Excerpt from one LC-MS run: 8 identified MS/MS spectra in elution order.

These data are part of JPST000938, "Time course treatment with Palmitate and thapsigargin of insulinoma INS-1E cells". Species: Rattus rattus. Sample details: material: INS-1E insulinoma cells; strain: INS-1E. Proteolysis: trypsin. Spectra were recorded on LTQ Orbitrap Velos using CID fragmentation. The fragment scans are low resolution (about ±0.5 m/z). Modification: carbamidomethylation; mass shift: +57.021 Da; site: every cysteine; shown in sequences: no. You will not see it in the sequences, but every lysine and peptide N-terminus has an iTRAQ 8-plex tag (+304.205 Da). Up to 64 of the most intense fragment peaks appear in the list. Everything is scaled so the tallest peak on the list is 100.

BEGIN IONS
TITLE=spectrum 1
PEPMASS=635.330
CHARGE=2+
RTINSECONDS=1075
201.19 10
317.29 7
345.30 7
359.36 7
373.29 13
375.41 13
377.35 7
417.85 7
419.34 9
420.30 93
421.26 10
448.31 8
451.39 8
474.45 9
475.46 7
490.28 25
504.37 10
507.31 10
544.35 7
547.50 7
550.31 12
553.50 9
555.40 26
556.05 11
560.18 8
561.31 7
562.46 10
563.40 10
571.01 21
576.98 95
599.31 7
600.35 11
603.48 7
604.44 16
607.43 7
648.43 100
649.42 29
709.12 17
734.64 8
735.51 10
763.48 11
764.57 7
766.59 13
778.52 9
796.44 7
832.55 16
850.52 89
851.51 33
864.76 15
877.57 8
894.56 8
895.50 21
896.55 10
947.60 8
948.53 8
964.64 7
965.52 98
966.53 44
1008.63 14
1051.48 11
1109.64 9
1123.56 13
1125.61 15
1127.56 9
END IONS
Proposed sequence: DSDSSVLSR [almost certain, 99%]
From protein: TSC22 domain family, member 2 (Tsc22d2, D3ZDW3)
Marked peaks: 375.41 -> y3+ | 474.45 -> y4+ | 648.43 -> y6+ | 763.48 -> y7+ | 850.52 -> y8+ | 420.30 -> b1+ | 507.31 -> b2+ | 796.44 -> b5+ | 895.50 -> b6+ | 1008.63 -> b7+ | 544.35 -> y5-NH3+ | 604.44 -> b3-H2O+ | 877.57 -> b6-H2O+ | 421.26 -> b1+ 13C | 649.42 -> y6+ 13C | 764.57 -> y7+ 13C | 851.51 -> y8+ 13C | 896.55 -> b6+ 13C

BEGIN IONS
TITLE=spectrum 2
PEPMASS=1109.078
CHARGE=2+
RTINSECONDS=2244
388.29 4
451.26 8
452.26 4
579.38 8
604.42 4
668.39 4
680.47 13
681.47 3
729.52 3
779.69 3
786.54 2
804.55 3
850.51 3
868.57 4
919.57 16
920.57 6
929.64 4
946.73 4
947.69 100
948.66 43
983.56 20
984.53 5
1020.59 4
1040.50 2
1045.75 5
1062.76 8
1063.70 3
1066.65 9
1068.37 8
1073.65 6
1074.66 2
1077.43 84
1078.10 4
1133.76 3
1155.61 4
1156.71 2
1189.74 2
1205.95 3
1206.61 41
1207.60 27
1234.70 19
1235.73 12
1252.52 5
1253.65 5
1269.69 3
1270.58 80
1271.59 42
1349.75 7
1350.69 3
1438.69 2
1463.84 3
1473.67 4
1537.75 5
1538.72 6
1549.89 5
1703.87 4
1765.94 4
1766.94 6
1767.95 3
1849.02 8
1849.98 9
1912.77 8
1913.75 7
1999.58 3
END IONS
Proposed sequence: M[+15.9949]SESLDTADPAVTGAK [almost certain, 99%]
From protein: Ras-related protein Rab-3A (Rab3a, P63012)
Marked peaks: 451.26 -> y1+ | 579.38 -> y3+ | 680.47 -> y4+ | 779.69 -> y5+ | 947.69 -> y7+ | 1062.76 -> y8+ | 1133.76 -> y9+ | 1234.70 -> y10+ | 1549.89 -> y13+ | 1765.94 -> y15+ | 452.26 -> b1+ | 668.39 -> b3+ | 868.57 -> b5+ | 983.56 -> b6+ | 1155.61 -> b8+ | 1270.58 -> b9+ | 1438.69 -> b11+ | 1537.75 -> b12+ | 1766.94 -> b15+ | 929.64 -> y7-H2O+ | 1066.65 -> b7-H2O+ | 1252.52 -> b9-H2O+ | 681.47 -> y4+ 13C | 948.66 -> y7+ 13C | 984.53 -> b6+ 13C | 1063.70 -> y8+ 13C | 1156.71 -> b8+ 13C | 1235.73 -> y10+ 13C | 1253.65 -> b9-H2O+ 13C | 1271.59 -> b9+ 13C | 1538.72 -> b12+ 13C | 1767.95 -> b15+ 13C

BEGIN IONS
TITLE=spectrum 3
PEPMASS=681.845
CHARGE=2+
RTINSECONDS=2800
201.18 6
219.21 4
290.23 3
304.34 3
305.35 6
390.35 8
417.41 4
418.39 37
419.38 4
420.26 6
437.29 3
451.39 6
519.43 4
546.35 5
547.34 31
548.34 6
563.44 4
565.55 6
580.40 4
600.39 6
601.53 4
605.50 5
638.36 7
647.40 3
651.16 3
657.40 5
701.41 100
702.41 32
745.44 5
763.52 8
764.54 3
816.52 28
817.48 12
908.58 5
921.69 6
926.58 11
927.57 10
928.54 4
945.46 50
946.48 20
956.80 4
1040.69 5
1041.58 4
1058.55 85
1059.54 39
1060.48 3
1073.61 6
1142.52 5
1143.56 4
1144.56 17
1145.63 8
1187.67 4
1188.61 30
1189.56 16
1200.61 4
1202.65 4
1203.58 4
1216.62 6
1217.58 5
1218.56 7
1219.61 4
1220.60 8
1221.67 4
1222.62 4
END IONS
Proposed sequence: LEDTYFDR [almost certain, 99%]
From protein: Hydroxymethylglutaryl-CoA synthase, cytoplasmic (Hmgcs1, P17425)
Marked peaks: 290.23 -> y2+ | 437.29 -> y3+ | 600.39 -> y4+ | 701.41 -> y5+ | 816.52 -> y6+ | 945.46 -> y7+ | 418.39 -> b1+ | 547.34 -> b2+ | 763.52 -> b4+ | 926.58 -> b5+ | 1073.61 -> b6+ | 1188.61 -> b7+ | 420.26 -> y3-NH3+ | 745.44 -> b4-H2O+ | 908.58 -> b5-H2O+ | 390.35 -> a1+ | 519.43 -> a2+ | 548.34 -> b2+ 13C | 702.41 -> y5+ 13C | 764.54 -> b4+ 13C | 817.48 -> y6+ 13C | 946.48 -> y7+ 13C | 1189.56 -> b7+ 13C

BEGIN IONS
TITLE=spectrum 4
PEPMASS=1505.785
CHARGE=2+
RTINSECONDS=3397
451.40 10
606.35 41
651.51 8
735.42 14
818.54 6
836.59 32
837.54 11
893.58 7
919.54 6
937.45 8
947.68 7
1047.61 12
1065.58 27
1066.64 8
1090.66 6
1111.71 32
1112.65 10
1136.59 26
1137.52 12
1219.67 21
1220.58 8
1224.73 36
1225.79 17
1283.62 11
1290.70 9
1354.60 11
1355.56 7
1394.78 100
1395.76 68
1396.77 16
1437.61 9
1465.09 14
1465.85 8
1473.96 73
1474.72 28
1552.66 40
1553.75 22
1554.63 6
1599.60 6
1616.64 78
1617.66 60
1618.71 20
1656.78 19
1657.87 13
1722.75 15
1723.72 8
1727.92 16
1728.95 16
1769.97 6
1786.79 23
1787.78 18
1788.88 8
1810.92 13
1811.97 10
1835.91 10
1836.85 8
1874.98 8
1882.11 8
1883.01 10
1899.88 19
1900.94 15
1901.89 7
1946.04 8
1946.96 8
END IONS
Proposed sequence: SVDETTQAM[+15.9949]AFDGIIFQGQSLK [almost certain, 99%]
From protein: Splicing factor U2AF subunit (U2af2, F2Z3T9)
Marked peaks: 451.40 -> y1+ | 651.51 -> y3+ | 836.59 -> y5+ | 1111.71 -> y7+ | 1224.73 -> y8+ | 1394.78 -> y10+ | 1727.92 -> y13+ | 1874.98 -> y14+ | 1946.04 -> y15+ | 606.35 -> b3+ | 735.42 -> b4+ | 937.45 -> b6+ | 1065.58 -> b7+ | 1136.59 -> b8+ | 1283.62 -> b9+ | 1354.60 -> b10+ | 1616.64 -> b12+ | 1786.79 -> b14+ | 1899.88 -> b15+ | 947.68 -> y6-NH3+ | 919.54 -> b6-H2O+ | 1047.61 -> b7-H2O+ | 1599.60 -> b12-NH3+ | 1769.97 -> b14-NH3+ | 1882.11 -> b15-H2O+ | 1656.78 -> b13-NH3+ or y12+ | 837.54 -> y5+ 13C | 1066.64 -> b7+ 13C | 1112.65 -> y7+ 13C | 1137.52 -> b8+ 13C | 1225.79 -> y8+ 13C | 1355.56 -> b10+ 13C | 1395.76 -> y10+ 13C | 1617.66 -> b12+ 13C | 1728.95 -> y13+ 13C | 1787.78 -> b14+ 13C | 1900.94 -> b15+ 13C | 1946.96 -> y15+ 13C

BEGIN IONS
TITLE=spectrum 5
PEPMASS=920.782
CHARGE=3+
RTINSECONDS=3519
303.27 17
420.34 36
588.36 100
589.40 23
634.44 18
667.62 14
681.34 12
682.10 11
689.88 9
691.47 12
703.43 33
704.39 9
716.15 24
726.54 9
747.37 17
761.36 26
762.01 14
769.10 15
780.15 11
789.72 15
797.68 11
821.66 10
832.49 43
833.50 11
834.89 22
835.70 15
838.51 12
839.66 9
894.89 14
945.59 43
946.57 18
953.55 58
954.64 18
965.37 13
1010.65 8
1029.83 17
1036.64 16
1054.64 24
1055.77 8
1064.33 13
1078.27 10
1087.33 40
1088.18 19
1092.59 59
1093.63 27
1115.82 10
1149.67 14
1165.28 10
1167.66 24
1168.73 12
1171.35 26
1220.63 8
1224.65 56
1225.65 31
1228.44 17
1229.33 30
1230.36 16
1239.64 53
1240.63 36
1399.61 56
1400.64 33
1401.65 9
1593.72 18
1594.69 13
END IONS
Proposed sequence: DTIGFDTLGHCFFLEDGVEQR [almost certain, 99%]
From protein: hyaluronoglucosaminidase (Cemip2, A0A0G2JZA7)
Marked peaks: 303.27 -> y2+ | 588.36 -> y5+ | 703.43 -> y6+ | 832.49 -> y7+ | 945.59 -> y8+ | 1092.59 -> y9+ | 1239.64 -> y10+ | 1399.61 -> y11+ | 769.10 -> y12++ | 1593.72 -> y13+ | 797.68 -> y13++ | 1064.33 -> y18++ | 1171.35 -> y20++ | 420.34 -> b1+ | 634.44 -> b3+ | 691.47 -> b4+ | 838.51 -> b5+ | 953.55 -> b6+ | 1054.64 -> b7+ | 1167.66 -> b8+ | 1224.65 -> b9+ | 681.34 -> b10++ | 761.36 -> b11++ | 834.89 -> b12++ | 965.37 -> b14++ | 1029.83 -> b15++ | 1087.33 -> b16++ | 1115.82 -> b17++ | 1165.28 -> b18++ | 1036.64 -> b7-H2O+ | 1149.67 -> b8-H2O+ | 1078.27 -> b16-H2O++ | 1220.63 -> b19-H2O++ | 589.40 -> y5+ 13C | 704.39 -> y6+ 13C | 833.50 -> y7+ 13C | 946.57 -> y8+ 13C | 954.64 -> b6+ 13C | 1055.77 -> b7+ 13C | 1093.63 -> y9+ 13C | 1168.73 -> b8+ 13C | 1225.65 -> b9+ 13C | 1240.63 -> y10+ 13C | 1400.64 -> y11+ 13C | 1594.69 -> y13+ 13C

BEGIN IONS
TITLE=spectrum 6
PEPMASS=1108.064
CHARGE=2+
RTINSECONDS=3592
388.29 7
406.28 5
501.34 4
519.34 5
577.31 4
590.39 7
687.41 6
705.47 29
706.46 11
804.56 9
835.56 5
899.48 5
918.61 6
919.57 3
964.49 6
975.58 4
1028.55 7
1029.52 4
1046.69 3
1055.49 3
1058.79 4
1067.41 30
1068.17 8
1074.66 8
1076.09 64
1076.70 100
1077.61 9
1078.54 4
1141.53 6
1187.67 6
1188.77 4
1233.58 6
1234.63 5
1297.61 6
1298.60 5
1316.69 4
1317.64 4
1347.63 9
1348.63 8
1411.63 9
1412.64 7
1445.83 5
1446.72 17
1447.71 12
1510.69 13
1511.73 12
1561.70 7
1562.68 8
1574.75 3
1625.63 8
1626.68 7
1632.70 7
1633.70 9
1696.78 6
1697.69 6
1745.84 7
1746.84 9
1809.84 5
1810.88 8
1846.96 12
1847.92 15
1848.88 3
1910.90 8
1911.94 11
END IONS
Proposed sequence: TLADVNGVIEEEFTM[+15.9949]AR [almost certain, 99%]
From protein: Kinesin heavy chain isoform 5C (Kif5c, P56536)
Marked peaks: 899.48 -> y7+ | 1028.55 -> y8+ | 1141.53 -> y9+ | 1297.61 -> y11+ | 1411.63 -> y12+ | 1510.69 -> y13+ | 1625.63 -> y14+ | 1696.78 -> y15+ | 1809.84 -> y16+ | 406.28 -> b1+ | 519.34 -> b2+ | 590.39 -> b3+ | 705.47 -> b4+ | 804.56 -> b5+ | 918.61 -> b6+ | 975.58 -> b7+ | 1074.66 -> b8+ | 1187.67 -> b9+ | 1316.69 -> b10+ | 1445.83 -> b11+ | 1574.75 -> b12+ | 501.34 -> b2-H2O+ | 687.41 -> b4-H2O+ | 1046.69 -> a8+ | 919.57 -> b6+ 13C | 1029.52 -> y8+ 13C | 1188.77 -> b9+ 13C | 1298.60 -> y11+ 13C | 1317.64 -> b10+ 13C | 1412.64 -> y12+ 13C | 1511.73 -> y13+ 13C | 1626.68 -> y14+ 13C | 1697.69 -> y15+ 13C

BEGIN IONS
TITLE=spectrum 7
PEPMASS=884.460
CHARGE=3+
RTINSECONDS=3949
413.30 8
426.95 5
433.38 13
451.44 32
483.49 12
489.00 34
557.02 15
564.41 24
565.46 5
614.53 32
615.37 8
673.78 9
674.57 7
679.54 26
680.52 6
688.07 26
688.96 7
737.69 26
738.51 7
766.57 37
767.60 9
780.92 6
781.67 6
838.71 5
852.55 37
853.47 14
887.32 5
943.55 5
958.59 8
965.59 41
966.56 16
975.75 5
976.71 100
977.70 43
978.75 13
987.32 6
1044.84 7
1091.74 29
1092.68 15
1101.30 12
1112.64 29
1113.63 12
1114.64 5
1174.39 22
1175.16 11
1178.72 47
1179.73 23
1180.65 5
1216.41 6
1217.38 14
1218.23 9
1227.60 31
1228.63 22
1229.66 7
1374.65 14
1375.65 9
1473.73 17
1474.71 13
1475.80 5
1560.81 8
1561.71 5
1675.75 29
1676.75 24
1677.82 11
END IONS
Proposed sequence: QCCVLFDFVSDPLSDLK [almost certain, 99%]
Marked peaks: 451.44 -> y1+ | 564.41 -> y2+ | 679.54 -> y3+ | 766.57 -> y4+ | 976.71 -> y6+ | 489.00 -> y6++ | 1091.74 -> y7+ | 1178.72 -> y8+ | 433.38 -> b1+ | 852.55 -> b4+ | 965.59 -> b5+ | 483.49 -> b5++ | 1112.64 -> b6+ | 557.02 -> b6++ | 1227.60 -> b7+ | 614.53 -> b7++ | 1374.65 -> b8+ | 688.07 -> b8++ | 1473.73 -> b9+ | 737.69 -> b9++ | 1560.81 -> b10+ | 780.92 -> b10++ | 1675.75 -> b11+ | 838.71 -> b11++ | 943.55 -> b13++ | 987.32 -> b14++ | 1044.84 -> b15++ | 958.59 -> y6-H2O+ | 1101.30 -> b16++ or y16-H2O++ | 680.52 -> y3+ 13C | 767.60 -> y4+ 13C | 853.47 -> b4+ 13C | 966.56 -> b5+ 13C | 977.70 -> y6+ 13C | 1092.68 -> y7+ 13C | 1113.63 -> b6+ 13C | 1179.73 -> y8+ 13C | 1228.63 -> b7+ 13C | 1375.65 -> b8+ 13C | 1474.71 -> b9+ 13C | 1561.71 -> b10+ 13C | 1676.75 -> b11+ 13C

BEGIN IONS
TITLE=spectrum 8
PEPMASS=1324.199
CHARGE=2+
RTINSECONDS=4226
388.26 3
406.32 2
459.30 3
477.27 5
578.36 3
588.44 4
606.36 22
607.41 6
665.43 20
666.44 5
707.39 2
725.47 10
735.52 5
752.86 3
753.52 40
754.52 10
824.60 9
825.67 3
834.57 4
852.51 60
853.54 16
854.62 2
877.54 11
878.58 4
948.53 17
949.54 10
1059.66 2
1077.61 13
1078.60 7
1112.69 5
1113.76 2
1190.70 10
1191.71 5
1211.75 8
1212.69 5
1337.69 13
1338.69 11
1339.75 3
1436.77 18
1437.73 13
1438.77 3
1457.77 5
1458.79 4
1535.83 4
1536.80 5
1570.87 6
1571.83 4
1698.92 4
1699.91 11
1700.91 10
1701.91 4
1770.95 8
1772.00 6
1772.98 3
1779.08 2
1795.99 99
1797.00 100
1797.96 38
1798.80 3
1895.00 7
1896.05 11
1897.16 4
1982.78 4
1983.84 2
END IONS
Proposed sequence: TAEFVPYVVFIEAPDFETLR [almost certain, 99%]
From protein: MAGUK p55 subfamily member 2 (Mpp2, D3ZAA9)
Marked peaks: 665.43 -> y5+ | 877.54 -> y7+ | 948.53 -> y8+ | 1077.61 -> y9+ | 1190.70 -> y10+ | 1337.69 -> y11+ | 1436.77 -> y12+ | 1535.83 -> y13+ | 1698.92 -> y14+ | 1795.99 -> y15+ | 1895.00 -> y16+ | 406.32 -> b1+ | 477.27 -> b2+ | 606.36 -> b3+ | 753.52 -> b4+ | 852.51 -> b5+ | 949.54 -> b6+ | 1112.69 -> b7+ | 1211.75 -> b8+ | 1457.77 -> b10+ | 1570.87 -> b11+ | 1699.91 -> b12+ | 1770.95 -> b13+ | 1059.66 -> y9-H2O+ | 1779.08 -> y15-NH3+ | 459.30 -> b2-H2O+ | 588.44 -> b3-H2O+ | 735.52 -> b4-H2O+ | 834.57 -> b5-H2O+ | 578.36 -> a3+ | 725.47 -> a4+ | 824.60 -> a5+ | 607.41 -> b3+ 13C | 666.44 -> y5+ 13C | 754.52 -> b4+ 13C | 853.54 -> b5+ 13C | 878.58 -> y7+ 13C | 1078.60 -> y9+ 13C | 1113.76 -> b7+ 13C | 1191.71 -> y10+ 13C | 1212.69 -> b8+ 13C | 1338.69 -> y11+ 13C | 1437.73 -> y12+ 13C | 1458.79 -> b10+ 13C | 1536.80 -> y13+ 13C | 1571.83 -> b11+ 13C | 1700.91 -> b12+ 13C | 1772.00 -> b13+ 13C | 1797.00 -> y15+ 13C